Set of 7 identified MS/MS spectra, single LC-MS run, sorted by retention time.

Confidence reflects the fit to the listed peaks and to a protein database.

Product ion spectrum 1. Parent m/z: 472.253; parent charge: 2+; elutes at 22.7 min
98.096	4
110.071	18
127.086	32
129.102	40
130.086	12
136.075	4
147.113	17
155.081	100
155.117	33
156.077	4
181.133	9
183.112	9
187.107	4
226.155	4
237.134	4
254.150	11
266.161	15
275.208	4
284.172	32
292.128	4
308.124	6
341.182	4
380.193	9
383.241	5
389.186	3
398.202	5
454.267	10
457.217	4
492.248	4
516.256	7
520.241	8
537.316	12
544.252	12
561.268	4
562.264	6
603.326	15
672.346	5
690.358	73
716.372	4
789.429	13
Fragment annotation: y1 (147.11); y2 (284.17); y3 (383.24); y5 (603.33); y6 (690.36); y7 (789.43); b2 (155.08); b3 (254.15); b4 (341.18); b5 (398.20); b6 (561.27); y1-H2O (129.10); y1-NH3 (130.09); y2-H2O (266.16); y6-H2O (672.35); b5-H2O (380.19); a2 (127.09); a3 (226.16); internal VS (187.11); internal VH (237.13); internal SGY (308.12); internal GYVH (457.22); imm(H) (110.07); imm(Y) (136.08)
Top hit: [+26.0157]-AGVSGYVHK
Match confidence: strong
Next best: none found
Explained intensity: 77%; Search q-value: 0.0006; Precursor neutral mass: 942.491 Da; Order not fixed by the main ion series: A1-G2

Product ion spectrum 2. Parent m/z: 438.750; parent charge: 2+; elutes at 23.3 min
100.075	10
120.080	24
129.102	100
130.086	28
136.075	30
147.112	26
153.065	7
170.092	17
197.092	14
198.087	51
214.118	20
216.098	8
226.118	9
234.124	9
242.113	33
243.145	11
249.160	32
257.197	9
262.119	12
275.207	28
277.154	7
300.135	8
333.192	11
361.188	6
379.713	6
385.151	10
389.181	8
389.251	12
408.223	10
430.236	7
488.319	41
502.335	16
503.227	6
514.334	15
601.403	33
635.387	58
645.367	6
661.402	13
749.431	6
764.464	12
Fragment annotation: y1 (147.11); y2 (275.21); y5 (488.32); y6 (635.39); y7 (749.43); b2 (242.11); b3 (389.18); b5 (503.23); y1-H2O (129.10); y1-NH3 (130.09); y2-H2O (257.20); a1 (100.08); a2 (214.12); a3 (361.19); precursor-NH3++ (430.24); internal FGG (262.12); imm(F) (120.08)
Top hit: [+26.0157]-TNFGGVKK
Match confidence: strong
Next best: none found
Explained intensity: 55%; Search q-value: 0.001; Precursor neutral mass: 875.485 Da; Order not fixed by the main ion series: none

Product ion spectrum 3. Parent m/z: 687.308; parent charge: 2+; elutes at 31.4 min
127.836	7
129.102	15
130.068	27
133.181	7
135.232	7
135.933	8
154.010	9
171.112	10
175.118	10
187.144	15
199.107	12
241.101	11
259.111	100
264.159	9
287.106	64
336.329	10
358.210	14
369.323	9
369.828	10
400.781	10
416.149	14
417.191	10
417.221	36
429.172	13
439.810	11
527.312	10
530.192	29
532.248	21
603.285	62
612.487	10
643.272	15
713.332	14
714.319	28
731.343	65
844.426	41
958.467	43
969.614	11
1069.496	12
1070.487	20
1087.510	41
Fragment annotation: y1 (175.12); y3 (417.22); y4 (532.25); y5 (603.29); y6 (731.34); y7 (844.43); y8 (958.47); y9 (1087.51); b2 (287.11); b3 (416.15); b4 (530.19); b5 (643.27); y6-H2O (713.33); y6-NH3 (714.32); y9-H2O (1069.50); y9-NH3 (1070.49); a2 (259.11); internal QADN (429.17)
Top hit: [+26.0157]-EMENLQADNQR
Match confidence: strong
Next best: none found
Explained intensity: 72%; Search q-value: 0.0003; Precursor neutral mass: 1372.601 Da; Order not fixed by the main ion series: E1-M2, N9-Q10

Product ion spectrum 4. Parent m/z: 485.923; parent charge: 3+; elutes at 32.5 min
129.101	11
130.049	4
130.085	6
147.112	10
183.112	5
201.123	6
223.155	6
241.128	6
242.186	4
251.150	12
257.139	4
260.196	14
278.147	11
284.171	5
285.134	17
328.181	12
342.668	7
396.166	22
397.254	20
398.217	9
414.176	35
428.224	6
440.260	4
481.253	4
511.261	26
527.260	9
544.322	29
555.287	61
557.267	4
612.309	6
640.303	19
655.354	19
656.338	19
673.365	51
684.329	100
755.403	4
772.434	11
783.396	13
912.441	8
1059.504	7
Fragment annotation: y1 (147.11); y2 (260.20); y3 (397.25); y4 (544.32); y5 (673.37); y6 (772.43); b2 (284.17); b4 (440.26); b5 (555.29); b5++ (278.15); b6 (684.33); b6++ (342.67); b7 (783.40); b8 (912.44); b9 (1059.50); y1-H2O (129.10); y1-NH3 (130.09); y2-H2O (242.19); y5-H2O (655.35); y5-NH3 (656.34); y5-H2O++ (328.18); y6-NH3 (755.40); internal HL-CO (223.16); internal HL (251.15); internal FH-CO (257.14); internal FH (285.13); internal EFH-H2O (396.17); internal FHL (398.22); internal EFH (414.18); internal RVGD (428.22); internal EFHL (527.26)
Top hit: [+26.0157]-TRVGDEVEFHLK
Match confidence: strong
Next best: none found
Explained intensity: 87%; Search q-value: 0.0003; Precursor neutral mass: 1454.747 Da; Order not fixed by the main ion series: T1-R2, V3-G4

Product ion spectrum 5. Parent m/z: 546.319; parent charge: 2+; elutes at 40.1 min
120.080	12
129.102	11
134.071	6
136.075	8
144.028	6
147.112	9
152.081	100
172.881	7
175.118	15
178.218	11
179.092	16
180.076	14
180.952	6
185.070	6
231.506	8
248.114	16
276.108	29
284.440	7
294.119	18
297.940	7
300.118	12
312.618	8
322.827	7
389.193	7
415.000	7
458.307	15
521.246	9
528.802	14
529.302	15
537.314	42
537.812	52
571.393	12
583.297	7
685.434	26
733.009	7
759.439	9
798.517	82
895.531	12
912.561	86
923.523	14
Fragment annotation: y1 (175.12); y4 (458.31); y5 (571.39); y6 (685.43); y7 (798.52); y8 (912.56); b1 (180.08); b2 (294.12); b4 (521.25); y8-NH3 (895.53); b2-H2O (276.11); b3-H2O (389.19); a1 (152.08); precursor-H2O++ (537.31); precursor-H2O++ isotope (537.81)
Top hit: [+42.0106]-HNINLLGLR
Match confidence: strong
Next best: none found
Elemental formula: C48H82N16O13; Explained intensity: 69%; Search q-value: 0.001; Precursor neutral mass: 1090.623 Da; Order not fixed by the main ion series: L6-L8

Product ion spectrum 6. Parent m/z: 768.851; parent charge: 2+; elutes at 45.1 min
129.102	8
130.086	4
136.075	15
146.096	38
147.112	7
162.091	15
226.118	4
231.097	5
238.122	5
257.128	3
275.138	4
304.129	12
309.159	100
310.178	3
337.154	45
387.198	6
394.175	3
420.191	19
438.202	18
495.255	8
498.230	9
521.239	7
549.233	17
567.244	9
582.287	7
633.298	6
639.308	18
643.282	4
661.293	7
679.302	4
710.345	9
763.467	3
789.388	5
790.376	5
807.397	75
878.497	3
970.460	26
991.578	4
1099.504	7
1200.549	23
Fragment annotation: y1 (147.11); y2 (310.18); y4 (495.26); y5 (582.29); y6 (639.31); y7 (710.35); y8 (807.40); y9 (970.46); y10 (1099.50); y11 (1200.55); b2 (337.15); b3 (438.20); b4 (567.24); y1-H2O (129.10); y1-NH3 (130.09); y8-H2O (789.39); y8-NH3 (790.38); b3-H2O (420.19); b4-H2O (549.23); a1 (162.09); a2 (309.16); internal PAG (226.12); internal TE (231.10); internal PAGSGQ (498.23); imm(Y) (136.08)
Top hit: [+26.0157]-YFTEYPAGSGQYK
Match confidence: strong
Next best: none found
Explained intensity: 81%; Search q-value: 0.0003; Precursor neutral mass: 1535.687 Da; Order not fixed by the main ion series: Y1-F2, G10-Q11

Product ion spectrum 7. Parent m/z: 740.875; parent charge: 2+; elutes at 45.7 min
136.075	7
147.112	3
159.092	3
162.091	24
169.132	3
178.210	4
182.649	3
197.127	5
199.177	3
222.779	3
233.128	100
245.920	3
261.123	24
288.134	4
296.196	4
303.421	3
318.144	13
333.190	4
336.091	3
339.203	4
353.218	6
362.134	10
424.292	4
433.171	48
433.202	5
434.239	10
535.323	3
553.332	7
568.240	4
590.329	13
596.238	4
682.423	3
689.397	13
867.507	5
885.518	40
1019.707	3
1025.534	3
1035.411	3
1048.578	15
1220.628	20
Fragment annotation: y1 (147.11); y2 (333.19); y3 (434.24); y5 (590.33); y6 (689.40); y8 (885.52); y9 (1048.58); y11 (1220.63); b2 (261.12); b3 (318.14); b4 (433.17); b5 (596.24); y8-H2O (867.51); a2 (233.13); a5 (568.24); internal PV-CO (169.13); internal PV (197.13); internal TW (288.13); internal PVV (296.20); internal PVVG (353.22); internal PVVGVT (553.33); imm(Y) (136.08); imm(W) (159.09)
Top hit: [+26.0157]-AYGDYPVVGVTWK
Match confidence: strong
Next best: none found
Explained intensity: 81%; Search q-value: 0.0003; Precursor neutral mass: 1479.735 Da; Order not fixed by the main ion series: A1-Y2, P6-V7, G9-V10

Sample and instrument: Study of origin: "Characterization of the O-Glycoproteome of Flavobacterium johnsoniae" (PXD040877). The material is from Flavobacterium johnsoniae UW101. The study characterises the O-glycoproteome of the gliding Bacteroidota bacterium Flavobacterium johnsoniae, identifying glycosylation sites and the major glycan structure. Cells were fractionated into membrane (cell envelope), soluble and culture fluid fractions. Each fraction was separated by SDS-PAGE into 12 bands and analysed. Conditions of this sample: strain: UW101; extract: SDS-PAGE gel bands, trypsin digest. For digestion, trypsin was used. The peptides were measured on Orbitrap Fusion Lumos.